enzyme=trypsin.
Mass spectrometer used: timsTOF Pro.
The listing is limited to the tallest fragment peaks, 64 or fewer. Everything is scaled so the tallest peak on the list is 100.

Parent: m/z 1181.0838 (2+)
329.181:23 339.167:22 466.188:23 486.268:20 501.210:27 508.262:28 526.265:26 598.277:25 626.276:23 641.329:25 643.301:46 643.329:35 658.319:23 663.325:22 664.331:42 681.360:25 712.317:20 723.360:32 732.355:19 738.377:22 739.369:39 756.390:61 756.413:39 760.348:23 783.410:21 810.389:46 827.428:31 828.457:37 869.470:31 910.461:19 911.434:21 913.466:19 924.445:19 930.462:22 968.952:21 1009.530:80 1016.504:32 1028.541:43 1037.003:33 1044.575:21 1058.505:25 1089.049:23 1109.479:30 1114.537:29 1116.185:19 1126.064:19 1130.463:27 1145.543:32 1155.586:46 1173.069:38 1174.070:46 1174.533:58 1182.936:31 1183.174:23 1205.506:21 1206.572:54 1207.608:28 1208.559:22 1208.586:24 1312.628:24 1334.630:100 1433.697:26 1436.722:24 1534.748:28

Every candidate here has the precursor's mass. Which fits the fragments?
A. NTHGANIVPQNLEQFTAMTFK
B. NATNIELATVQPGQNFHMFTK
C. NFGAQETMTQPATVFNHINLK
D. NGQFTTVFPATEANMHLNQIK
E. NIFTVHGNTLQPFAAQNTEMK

B, namely NATNIELATVQPGQNFHMFTK.

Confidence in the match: 99%
Ions assigned: {"int(TNI)": 329.181, "y_4-H2O": 508.262, "y_4": 526.265, "b_6-NH3": 626.276, "b_6": 643.301, "y_5": 663.325, "b_7-H2O": 738.377, "b_7-NH3": 739.369, "b_7": 756.390, "y_6": 810.389, "b_8": 827.428, "b_9-H2O": 910.461, "b_9-NH3": 911.434, "y_7": 924.445, "b_10-H2O": 1009.530, "b_11": 1155.586, "y_10": 1206.572, "y_11": 1334.630, "y_12": 1433.697, "y_13": 1534.748}